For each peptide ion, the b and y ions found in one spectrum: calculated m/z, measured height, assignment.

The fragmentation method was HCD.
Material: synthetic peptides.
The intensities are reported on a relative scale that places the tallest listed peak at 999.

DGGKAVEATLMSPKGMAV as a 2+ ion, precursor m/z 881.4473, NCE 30
mass=1404.723;height=242 y14
mass=1333.685;height=206 y13
mass=1234.617;height=399 y12
mass=1160.562;height=266 b12
mass=1105.574;height=321 y11
mass=1073.530;height=231 b11
mass=1034.537;height=270 y10
mass=942.489;height=274 b10
mass=933.490;height=162 y9
mass=829.405;height=151 b9
mass=823.934;height=162 y17++
mass=822.908;height=294 b17++
mass=820.406;height=347 y8
mass=787.389;height=179 b16++
mass=728.357;height=274 b8
mass=721.869;height=243 b15++
mass=689.365;height=545 y7
mass=657.320;height=291 b7
mass=629.311;height=87 b13++
mass=602.333;height=999 y6
mass=528.278;height=507 b6
mass=505.280;height=111 y5
mass=429.209;height=719 b5
mass=358.172;height=257 b4
mass=189.123;height=97 y2

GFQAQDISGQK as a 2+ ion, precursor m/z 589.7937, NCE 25
mass=1032.474;height=22 b10
mass=974.490;height=231 y9
mass=846.432;height=999 y8
mass=775.394;height=471 y7
mass=760.362;height=68 b7
mass=647.336;height=362 y6
mass=561.283;height=63 y10++
mass=487.749;height=422 y9++
mass=419.225;height=404 y4
mass=404.193;height=226 b4
mass=388.201;height=23 y7++
mass=333.156;height=486 b3
mass=332.193;height=141 y3
mass=275.171;height=24 y2
mass=205.097;height=338 b2
mass=147.113;height=114 y1

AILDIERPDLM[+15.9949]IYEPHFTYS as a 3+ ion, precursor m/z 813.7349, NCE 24
mass=1628.730;height=12 y13
mass=1416.650;height=8 y11
mass=1396.750;height=26 b12
mass=1303.566;height=21 y10
mass=1283.666;height=55 b11
mass=1184.580;height=8 y19++
mass=1167.577;height=36 b19++
mass=1156.531;height=93 y9
mass=1136.631;height=36 b10
mass=1128.038;height=999 y18++
mass=1086.046;height=36 b18++
mass=1071.496;height=722 y17++
mass=1043.447;height=192 y8
mass=1035.522;height=17 b17++
mass=1023.547;height=29 b9
mass=1013.983;height=271 y16++
mass=961.988;height=28 b16++
mass=957.441;height=353 y15++
mass=892.919;height=122 y14++
mass=880.384;height=79 y7
mass=844.932;height=7 b14++
mass=814.869;height=68 y13++
mass=811.467;height=73 b7
mass=780.411;height=12 b13++
mass=751.341;height=307 y6
mass=708.829;height=9 y11++
mass=698.879;height=39 b12++
mass=655.366;height=21 b6
mass=654.288;height=29 y5
mass=652.287;height=24 y10++
mass=642.337;height=140 b11++
mass=578.769;height=12 y9++
mass=568.819;height=18 b10++
mass=526.324;height=66 b5
mass=522.227;height=23 y8++
mass=517.229;height=13 y4
mass=512.277;height=7 b9++
mass=413.239;height=206 b4
mass=406.237;height=5 b7++
mass=370.161;height=6 y3
mass=298.213;height=133 b3
mass=269.113;height=44 y2
mass=185.128;height=694 b2
mass=106.050;height=24 y1

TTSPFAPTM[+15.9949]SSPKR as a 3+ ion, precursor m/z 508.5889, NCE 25
mass=1137.572;height=24 y10
mass=990.504;height=51 y9
mass=919.467;height=231 y8
mass=822.414;height=13 y7
mass=803.393;height=28 b8
mass=711.856;height=50 y13++
mass=661.332;height=958 y12++
mass=617.816;height=999 y11++
mass=574.331;height=33 y5
mass=569.290;height=305 y10++
mass=495.755;height=356 y9++
mass=487.299;height=14 y4
mass=460.237;height=359 y8++
mass=400.267;height=20 y3
mass=387.187;height=56 b4
mass=290.135;height=14 b3
mass=203.103;height=248 b2
mass=175.119;height=37 y1

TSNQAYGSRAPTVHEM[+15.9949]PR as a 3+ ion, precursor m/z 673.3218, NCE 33
mass=982.477;height=97 y8
mass=965.444;height=81 b9
mass=958.955;height=69 y17++
mass=915.439;height=287 y16++
mass=858.418;height=407 y15++
mass=800.379;height=52 b15++
mass=794.388;height=932 y14++
mass=784.377;height=57 y6
mass=758.870;height=999 y13++
mass=685.309;height=180 y5
mass=677.338;height=635 y12++
mass=667.328;height=57 b13++
mass=567.270;height=68 b11++
mass=548.250;height=164 y4
mass=502.226;height=111 b5
mass=431.188;height=155 b4
mass=419.207;height=95 y3
mass=343.158;height=181 y5++
mass=303.130;height=67 b3
mass=272.172;height=117 y2
mass=189.087;height=224 b2
mass=175.119;height=54 y1

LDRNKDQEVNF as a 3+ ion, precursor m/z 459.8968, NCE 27
mass=870.443;height=71 b7
mass=742.384;height=105 b6
mass=627.357;height=71 b5
mass=606.802;height=571 b10++
mass=549.781;height=534 b9++
mass=500.246;height=999 b8++
mass=499.262;height=85 b4
mass=435.725;height=233 b7++
mass=385.219;height=47 b3
mass=371.696;height=119 b6++
mass=280.129;height=82 y2
mass=229.118;height=79 b2
mass=166.086;height=949 y1

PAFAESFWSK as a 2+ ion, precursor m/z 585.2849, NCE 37
mass=1072.510;height=176 y9
mass=1001.473;height=232 y8
mass=854.404;height=257 y7
mass=783.367;height=145 y6
mass=654.325;height=229 y5
mass=603.277;height=69 b6
mass=420.224;height=479 y3
mass=387.203;height=69 b4
mass=316.166;height=244 b3
mass=234.145;height=390 y2
mass=169.097;height=999 b2
mass=147.113;height=398 y1

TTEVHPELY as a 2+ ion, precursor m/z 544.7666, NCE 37
mass=987.478;height=65 y8
mass=907.452;height=34 b8
mass=886.430;height=124 y7
mass=794.368;height=175 b7
mass=757.388;height=36 y6
mass=665.325;height=77 b6
mass=658.320;height=115 y5
mass=568.273;height=299 b5
mass=521.261;height=533 y4
mass=431.214;height=83 b4
mass=424.208;height=25 y3
mass=397.688;height=26 b7++
mass=333.166;height=24 b6++
mass=332.145;height=148 b3
mass=295.165;height=354 y2
mass=284.640;height=6 b5++
mass=203.103;height=517 b2
mass=182.081;height=999 y1

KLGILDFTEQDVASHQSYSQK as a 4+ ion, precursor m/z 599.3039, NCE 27
mass=1249.581;height=13 y11
mass=1134.554;height=27 y10
mass=1035.485;height=99 y9
mass=1017.562;height=130 b9
mass=964.448;height=86 y8
mass=935.416;height=35 y16++
mass=888.519;height=235 b8
mass=877.903;height=58 y15++
mass=877.416;height=57 y7
mass=804.368;height=426 y14++
mass=787.471;height=423 b7
mass=753.845;height=709 y13++
mass=740.357;height=104 y6
mass=718.343;height=16 y19+++
mass=689.323;height=947 y12++
mass=640.403;height=673 b6
mass=630.827;height=46 b11++
mass=625.294;height=999 y11++
mass=612.299;height=110 y5
mass=585.604;height=71 y15+++
mass=573.314;height=28 b10++
mass=567.781;height=501 y10++
mass=536.581;height=99 y14+++
mass=525.376;height=199 b5
mass=525.267;height=47 y4
mass=518.246;height=596 y9++
mass=509.284;height=31 b9++
mass=502.899;height=29 y13+++
mass=482.728;height=203 y8++
mass=459.885;height=85 y12+++
mass=444.763;height=116 b8++
mass=439.212;height=82 y7++
mass=412.292;height=257 b4
mass=394.239;height=20 b7++
mass=378.856;height=12 y10+++
mass=362.203;height=79 y3
mass=320.705;height=41 b6++
mass=299.208;height=12 b3
mass=275.171;height=29 y2
mass=242.186;height=48 b2
mass=147.113;height=76 y1

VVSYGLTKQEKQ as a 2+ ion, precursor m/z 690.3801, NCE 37
mass=1181.616;height=666 y10
mass=1094.584;height=189 y9
mass=931.521;height=760 y8
mass=874.499;height=116 y7
mass=761.415;height=521 y6
mass=660.367;height=332 y5
mass=591.312;height=156 y10++
mass=547.796;height=105 y9++
mass=532.273;height=166 y4
mass=466.264;height=97 y8++
mass=404.214;height=111 y3
mass=286.176;height=431 b3
mass=275.171;height=291 y2
mass=199.144;height=999 b2
mass=147.076;height=748 y1

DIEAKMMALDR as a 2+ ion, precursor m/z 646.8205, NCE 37
mass=1064.523;height=333 y9
mass=935.480;height=440 y8
mass=890.411;height=12 b8
mass=864.443;height=444 y7
mass=819.374;height=5 b7
mass=736.348;height=999 y6
mass=688.333;height=45 b6
mass=605.308;height=548 y5
mass=589.307;height=19 y10++
mass=557.293;height=5 b5
mass=532.765;height=32 y9++
mass=474.267;height=244 y4
mass=468.244;height=42 y8++
mass=432.725;height=87 y7++
mass=429.198;height=51 b4
mass=403.230;height=73 y3
mass=358.161;height=301 b3
mass=290.146;height=43 y2
mass=229.118;height=525 b2
mass=175.119;height=513 y1